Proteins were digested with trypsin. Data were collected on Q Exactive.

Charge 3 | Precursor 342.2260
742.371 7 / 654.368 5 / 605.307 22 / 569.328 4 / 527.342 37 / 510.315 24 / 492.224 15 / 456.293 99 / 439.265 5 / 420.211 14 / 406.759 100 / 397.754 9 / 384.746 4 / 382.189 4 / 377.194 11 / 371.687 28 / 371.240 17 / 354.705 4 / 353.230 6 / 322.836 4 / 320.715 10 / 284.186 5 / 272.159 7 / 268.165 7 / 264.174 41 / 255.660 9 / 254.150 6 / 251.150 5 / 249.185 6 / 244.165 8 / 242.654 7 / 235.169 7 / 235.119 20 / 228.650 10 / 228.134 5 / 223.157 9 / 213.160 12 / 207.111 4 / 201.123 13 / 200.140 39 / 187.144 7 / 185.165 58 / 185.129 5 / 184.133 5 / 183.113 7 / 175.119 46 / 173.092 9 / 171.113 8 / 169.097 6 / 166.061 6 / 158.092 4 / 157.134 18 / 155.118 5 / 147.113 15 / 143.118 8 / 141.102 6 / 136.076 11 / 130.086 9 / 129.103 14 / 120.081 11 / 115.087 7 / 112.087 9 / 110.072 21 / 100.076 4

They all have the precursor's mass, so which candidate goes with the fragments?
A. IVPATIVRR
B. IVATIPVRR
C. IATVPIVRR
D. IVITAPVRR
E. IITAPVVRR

B, i.e. IVATIPVRR.

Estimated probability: 0.99
Peak identities: immonium R-NH3 at 112.087, int. VA-CO at 143.118, y1-NH3 at 158.092, int. VA at 171.113, int. AT at 173.092, y1 at 175.119, a2 at 185.165, b2 at 213.160, int. VAT-H2O at 254.150, y4-NH3 2+ at 255.660, y4 2+ at 264.174, int. VAT at 272.159, y5 2+ at 320.715, int. PVR at 353.230, y6 2+ at 371.240, y7-H2O 2+ at 397.754, y7 2+ at 406.759, y8 2+ at 456.293, y4-NH3 at 510.315, y4 at 527.342